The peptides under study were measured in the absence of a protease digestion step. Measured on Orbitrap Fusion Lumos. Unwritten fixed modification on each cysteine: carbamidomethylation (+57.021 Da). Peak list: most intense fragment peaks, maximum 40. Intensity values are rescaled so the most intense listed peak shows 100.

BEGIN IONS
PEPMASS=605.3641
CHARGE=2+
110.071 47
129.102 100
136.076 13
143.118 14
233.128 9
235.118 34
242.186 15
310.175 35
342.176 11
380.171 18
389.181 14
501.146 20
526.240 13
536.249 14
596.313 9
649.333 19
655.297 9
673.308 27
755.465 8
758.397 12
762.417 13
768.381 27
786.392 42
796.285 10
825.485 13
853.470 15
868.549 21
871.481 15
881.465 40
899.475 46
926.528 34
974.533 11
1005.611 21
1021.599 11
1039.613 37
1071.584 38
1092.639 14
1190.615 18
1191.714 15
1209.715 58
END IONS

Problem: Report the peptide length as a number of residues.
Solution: A total of 11 residues.

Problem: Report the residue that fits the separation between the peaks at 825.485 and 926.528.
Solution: The interval measures 101.043 and matches threonine (T), residue mass 101.048.

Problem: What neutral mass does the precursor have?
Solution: Mass (neutral) 1208.714 Da, computed as (m/z − 1.00728) × 2.

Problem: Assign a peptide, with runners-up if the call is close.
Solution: GILTKELLHSV
Reliability: 0.99

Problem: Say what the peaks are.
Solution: 110.071: Imm-H; 143.118: a(2)+; 342.176: y(3)+; 755.465: b(7)+; 825.485: y(7)+; 868.549: b(8)+; 926.528: y(8)+; 1005.611: b(9)+; 1021.599: y(9)-H2O+; 1039.613: y(9)+; 1092.639: b(10)+; 1209.715: parent+

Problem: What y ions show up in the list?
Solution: y3, y7, y8 and y9.